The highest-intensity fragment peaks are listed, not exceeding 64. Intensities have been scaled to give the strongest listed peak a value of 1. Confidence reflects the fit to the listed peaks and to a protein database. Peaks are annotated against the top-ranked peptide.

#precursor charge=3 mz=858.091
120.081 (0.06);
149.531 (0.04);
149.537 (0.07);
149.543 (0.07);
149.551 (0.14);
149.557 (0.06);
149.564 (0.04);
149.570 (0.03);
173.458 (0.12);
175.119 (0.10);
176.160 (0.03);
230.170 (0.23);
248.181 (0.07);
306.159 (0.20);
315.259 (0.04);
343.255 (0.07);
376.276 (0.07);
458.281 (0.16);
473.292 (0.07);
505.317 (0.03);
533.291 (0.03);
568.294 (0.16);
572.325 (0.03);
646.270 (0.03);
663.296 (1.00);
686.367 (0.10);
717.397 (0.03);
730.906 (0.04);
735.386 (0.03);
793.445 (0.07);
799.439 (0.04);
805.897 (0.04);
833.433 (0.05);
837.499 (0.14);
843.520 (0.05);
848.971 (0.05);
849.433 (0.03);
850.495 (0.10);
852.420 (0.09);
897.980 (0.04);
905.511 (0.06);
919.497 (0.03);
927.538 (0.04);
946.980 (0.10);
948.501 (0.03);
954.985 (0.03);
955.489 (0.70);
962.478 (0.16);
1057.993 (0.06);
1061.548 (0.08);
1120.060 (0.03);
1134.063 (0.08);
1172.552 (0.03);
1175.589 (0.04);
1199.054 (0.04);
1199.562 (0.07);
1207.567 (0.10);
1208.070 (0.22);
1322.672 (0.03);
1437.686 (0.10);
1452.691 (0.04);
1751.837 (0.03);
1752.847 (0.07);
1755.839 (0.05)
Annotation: 663.296 is y5 | 955.489 is b12(2+) | 230.170 is cleaved tag | 306.159 is y2 | 458.281 is b2 | 962.478 is b6 | 568.294 is y7(2+) | 1437.686 is b10 | 946.980 is b12-17(2+) | 175.119 is y1 | 686.367 is b4 | 852.420 is precursor-17(3+) | 1134.063 is b15(2+) | 1061.548 is b7 | 343.255 is b1 | 473.292 is int(DK(+229.16)) | 120.081 is imm(F) | 1057.993 is y15(2+) | 833.433 is b5 | 897.980 is b11(2+) | 315.259 is a1 | 1175.589 is b8 | 805.897 is y11(2+) | 646.270 is y5-17 | 735.386 is int(FDK(+229.16)D) | 572.325 is b3
Likeliest peptide: (+229.16)-LDNNFEVNFDK(+229.16)DPMEMR
Reliability: very high
Modified residues: a TMT 6/10/11-plex tag on the N-terminus and a TMT 6/10/11-plex tag on K11; Chemical formula: C106[13C]8H176N26[15N]2O35S2; Backbone bonds with an ion: 13 of 16; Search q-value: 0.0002; From protein: Intermembrane lipid transfer protein VPS13C (VPS13C, Q709C8); Order not fixed by the main ion series: F9-D10, P13-E15

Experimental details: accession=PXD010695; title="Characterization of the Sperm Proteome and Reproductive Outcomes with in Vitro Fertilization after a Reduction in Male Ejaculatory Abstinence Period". Sample: Homo sapiens. Conditions of this sample: material: sperm from semen; clinical group: normal. The protein sample was treated with trypsin for digestion. Instrument = Orbitrap Fusion; fragmentation = HCD.